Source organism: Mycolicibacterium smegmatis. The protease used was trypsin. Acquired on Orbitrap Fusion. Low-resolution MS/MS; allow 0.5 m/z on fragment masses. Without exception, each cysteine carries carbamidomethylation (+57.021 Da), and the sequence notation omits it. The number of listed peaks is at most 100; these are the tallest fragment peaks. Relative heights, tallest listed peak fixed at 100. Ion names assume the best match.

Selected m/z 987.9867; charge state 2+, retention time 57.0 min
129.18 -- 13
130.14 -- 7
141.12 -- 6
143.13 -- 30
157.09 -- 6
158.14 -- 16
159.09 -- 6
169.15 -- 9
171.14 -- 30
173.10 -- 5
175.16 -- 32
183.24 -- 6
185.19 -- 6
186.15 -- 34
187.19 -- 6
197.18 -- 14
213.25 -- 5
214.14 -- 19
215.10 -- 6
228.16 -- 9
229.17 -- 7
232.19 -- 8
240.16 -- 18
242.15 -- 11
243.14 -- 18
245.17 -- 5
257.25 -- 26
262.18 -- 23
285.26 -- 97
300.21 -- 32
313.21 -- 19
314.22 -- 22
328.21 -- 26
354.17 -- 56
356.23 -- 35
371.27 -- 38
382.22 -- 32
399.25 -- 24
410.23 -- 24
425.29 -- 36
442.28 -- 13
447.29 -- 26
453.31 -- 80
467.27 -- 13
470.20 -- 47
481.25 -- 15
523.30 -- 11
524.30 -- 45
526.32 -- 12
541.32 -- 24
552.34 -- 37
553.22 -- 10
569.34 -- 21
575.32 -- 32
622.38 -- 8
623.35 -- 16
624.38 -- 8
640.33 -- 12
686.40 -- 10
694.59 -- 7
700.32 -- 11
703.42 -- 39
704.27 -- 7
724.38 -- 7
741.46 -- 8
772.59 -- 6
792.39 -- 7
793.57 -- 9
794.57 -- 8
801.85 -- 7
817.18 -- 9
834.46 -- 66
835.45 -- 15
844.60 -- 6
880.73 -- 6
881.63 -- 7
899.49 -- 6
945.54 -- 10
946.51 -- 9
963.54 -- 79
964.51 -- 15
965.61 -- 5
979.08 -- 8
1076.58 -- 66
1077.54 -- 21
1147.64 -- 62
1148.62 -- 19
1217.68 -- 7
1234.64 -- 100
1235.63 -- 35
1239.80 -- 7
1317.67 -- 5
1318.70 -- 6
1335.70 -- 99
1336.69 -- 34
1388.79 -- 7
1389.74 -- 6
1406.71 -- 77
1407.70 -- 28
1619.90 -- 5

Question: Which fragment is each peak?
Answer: [(175.16, "y1 +R"), (262.18, "y2 +S"), (447.29, "y4 +NA"), (575.32, "y5 +Q"), (703.42, "y6 +Q"), (834.46, "y7 +M"), (963.54, "y8 +E"), (1076.58, "y9 +L"), (1147.64, "y10 +A"), (1234.64, "y11 +S"), (1335.70, "y12 +T"), (1406.71, "y13 +A"), (1619.90, "y16 +GGV"), (171.14, "b2 +AV"), (285.26, "b3 +N"), (356.23, "b4 +A"), (470.20, "b6 +GG"), (569.34, "b7 +V"), (640.33, "b8 +A"), (741.46, "b9 +T"), (899.49, "b11 +SA"), (157.09, "y1-H2O"), (158.14, "y1-NH3"), (245.17, "y2-NH3"), (686.40, "y6-NH3"), (945.54, "y8-H2O"), (1217.68, "y11-NH3"), (1317.67, "y12-H2O"), (1318.70, "y12-NH3"), (1388.79, "y13-H2O"), (453.31, "b6-NH3"), (552.34, "b7-NH3"), (622.38, "b8-H2O"), (623.35, "b8-NH3"), (724.38, "b9-NH3"), (881.63, "b11-H2O"), (143.13, "a2"), (257.25, "a3"), (328.21, "a4"), (442.28, "a6"), (541.32, "a7"), (979.08, "precursor-H2O 2+"), (553.22, "b7-NH3 isotope"), (624.38, "b8-NH3 isotope"), (704.27, "y6 isotope"), (835.45, "y7 isotope"), (964.51, "y8 isotope"), (1077.54, "y9 isotope"), (1148.62, "y10 isotope"), (1235.63, "y11 isotope"), (1336.69, "y12 isotope"), (1407.70, "y13 isotope")]

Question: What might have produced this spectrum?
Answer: AVNAGGVATSALEMQQNASR - 0.99

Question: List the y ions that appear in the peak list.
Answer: y1, y2, y4, y5, y6, y7, y8, y9, y10, y11, y12, y13 and y16.

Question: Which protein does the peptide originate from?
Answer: Glutamate dehydrogenase (MSMEI_5292, I7GFB9), residues 372 to 391.